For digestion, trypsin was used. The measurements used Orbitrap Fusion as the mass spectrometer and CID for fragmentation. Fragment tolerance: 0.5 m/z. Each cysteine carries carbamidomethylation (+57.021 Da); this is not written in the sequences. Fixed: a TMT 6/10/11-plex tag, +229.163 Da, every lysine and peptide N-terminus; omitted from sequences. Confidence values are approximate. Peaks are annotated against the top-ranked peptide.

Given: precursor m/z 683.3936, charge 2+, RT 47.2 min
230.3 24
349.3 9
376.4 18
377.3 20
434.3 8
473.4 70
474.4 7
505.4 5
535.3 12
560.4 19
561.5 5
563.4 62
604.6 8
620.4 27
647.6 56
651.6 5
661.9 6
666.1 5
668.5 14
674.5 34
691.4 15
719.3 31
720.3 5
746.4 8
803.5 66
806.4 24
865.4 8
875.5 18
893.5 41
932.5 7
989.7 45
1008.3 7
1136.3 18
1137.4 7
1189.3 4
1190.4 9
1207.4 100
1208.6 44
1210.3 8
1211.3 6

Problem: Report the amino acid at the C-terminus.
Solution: Lysine, written K.

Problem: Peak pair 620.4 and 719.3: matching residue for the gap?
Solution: Peak-to-peak difference 98.9; matches valine (V), residue mass 99.1.

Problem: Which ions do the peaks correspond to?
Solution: y1 = 376.4, y2 = 473.4, y3 = 560.4, y4 = 647.6, y5 = 746.4, y6 = 803.5, y7 = 932.5, y8 = 989.7, b1 = 377.3, b2 = 434.3, b3 = 563.4, b4 = 620.4, b5 = 719.3, b6 = 806.4, b7 = 893.5, b7-H2O = 875.5, a1 = 349.3, a3 = 535.3, a5 = 691.4, a7 = 865.4, precursor-H2O^2+ = 674.5, y2 M+1 = 474.4, y3 M+1 = 561.5, b5 M+1 = 720.3

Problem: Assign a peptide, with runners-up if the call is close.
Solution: FGEGVSSPK
Reliability: secure
Also possible: none found

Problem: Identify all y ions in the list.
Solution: y1, y2, y3, y4, y5, y6, y7 and y8.

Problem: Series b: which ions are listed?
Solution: b1, b2, b3, b4, b5, b6 and b7.

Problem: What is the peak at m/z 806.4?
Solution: That's b6 at m/z 806.4, in other words the first 6 residues (FGEGVS), charge 1+.